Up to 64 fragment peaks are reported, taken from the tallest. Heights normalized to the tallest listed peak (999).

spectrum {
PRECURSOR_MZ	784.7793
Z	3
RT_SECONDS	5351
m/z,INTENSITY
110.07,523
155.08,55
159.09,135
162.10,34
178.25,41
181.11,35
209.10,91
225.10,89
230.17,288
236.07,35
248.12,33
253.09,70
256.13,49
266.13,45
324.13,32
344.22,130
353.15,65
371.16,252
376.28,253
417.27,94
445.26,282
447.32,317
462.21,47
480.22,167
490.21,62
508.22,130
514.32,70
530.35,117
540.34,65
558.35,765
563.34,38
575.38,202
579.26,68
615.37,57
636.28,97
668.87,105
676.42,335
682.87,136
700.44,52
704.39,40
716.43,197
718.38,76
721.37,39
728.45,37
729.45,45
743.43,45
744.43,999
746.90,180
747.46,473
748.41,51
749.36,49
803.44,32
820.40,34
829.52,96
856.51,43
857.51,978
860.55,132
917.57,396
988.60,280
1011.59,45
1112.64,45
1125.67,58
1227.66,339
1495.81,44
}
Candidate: [TMT6plex]-NTLWLPGTDHAGIATQAK[TMT6plex] (confidence 99%)
Mods: a TMT 6/10/11-plex tag on the N-terminus and a TMT 6/10/11-plex tag on K18 | Monoisotopic mass: 2351.3003 Da | Explained intensity: 89% | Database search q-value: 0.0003 | Neutral mass: 2351.316 Da | Peptide ends: one end was not made by the enzyme
What each peak is:
imm. H	110.07
int PG	155.08
imm. W	159.09
int HA-CO	181.11
int HA	209.10
int DH-CO	225.10
whole tag	230.17
int DH	253.09
int PGT	256.13
int HAG	266.13
int DHA	324.13
b1	344.22
int PGTD	371.16
y1	376.28
a2	417.27
b2	445.26
y2	447.32
int PGTDH	508.22
a3	530.35
b3-H2O	540.34
b3	558.35
y9++	563.34
y3	575.38
int PGTDHA	579.26
y4	676.42
b10++	682.87
a4	716.43
b11++	718.38
y5-H2O	729.45
b4	744.43
b12++	746.90
y5	747.46
y13++	748.41
b13++	803.44
a5	829.52
b5	857.51
y6	860.55
y7	917.57
y8	988.60
b7	1011.59
b8	1112.64
y9	1125.67
b9	1227.66
y13	1495.81

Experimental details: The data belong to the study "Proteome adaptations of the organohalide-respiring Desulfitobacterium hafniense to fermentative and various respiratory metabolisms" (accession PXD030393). The sample was sourced from Desulfitobacterium hafniense DCB-2. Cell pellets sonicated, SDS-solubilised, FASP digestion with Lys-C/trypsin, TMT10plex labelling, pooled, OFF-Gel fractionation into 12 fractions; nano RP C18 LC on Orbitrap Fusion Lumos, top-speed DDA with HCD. Recorded for this sample: strain: DCB-2; material: cells; extract: OFF-Gel peptide fraction; fraction: 09. The enzyme used for digestion was trypsin. Spectra from Orbitrap Fusion Lumos, fragmentation method HCD.